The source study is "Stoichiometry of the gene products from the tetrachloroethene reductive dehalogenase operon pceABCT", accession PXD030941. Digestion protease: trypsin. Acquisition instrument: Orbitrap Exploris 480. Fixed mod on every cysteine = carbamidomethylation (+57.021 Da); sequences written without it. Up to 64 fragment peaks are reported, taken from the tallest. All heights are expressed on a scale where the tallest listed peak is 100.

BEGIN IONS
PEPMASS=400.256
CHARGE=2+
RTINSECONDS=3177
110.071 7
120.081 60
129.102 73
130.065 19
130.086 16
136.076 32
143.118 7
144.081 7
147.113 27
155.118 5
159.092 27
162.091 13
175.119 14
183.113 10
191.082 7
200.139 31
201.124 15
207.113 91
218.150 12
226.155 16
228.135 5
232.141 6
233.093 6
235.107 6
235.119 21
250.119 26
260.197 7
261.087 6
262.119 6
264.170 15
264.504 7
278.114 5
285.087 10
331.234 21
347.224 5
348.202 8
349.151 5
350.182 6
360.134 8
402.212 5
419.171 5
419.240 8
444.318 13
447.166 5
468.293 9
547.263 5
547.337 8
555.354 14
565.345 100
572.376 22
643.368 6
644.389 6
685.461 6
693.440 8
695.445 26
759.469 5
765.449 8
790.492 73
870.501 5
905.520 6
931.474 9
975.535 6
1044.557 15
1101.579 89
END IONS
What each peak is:
y1 +K: 147.113
y2 +I: 260.197
y3 +A: 331.234
y4 +I: 444.318
y5 +Q: 572.376
y6 +L: 685.461
b2 +NL: 228.135
y1-H2O: 129.102
y1-NH3: 130.086
y5-NH3: 555.354
a2: 200.139
Hits:
#1 NLQIAIK (prob. 90%)
Cleavages seen: 6 of 6
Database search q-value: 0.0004
Observed mass: 798.497 Da
Residues whose order the peaks leave open: none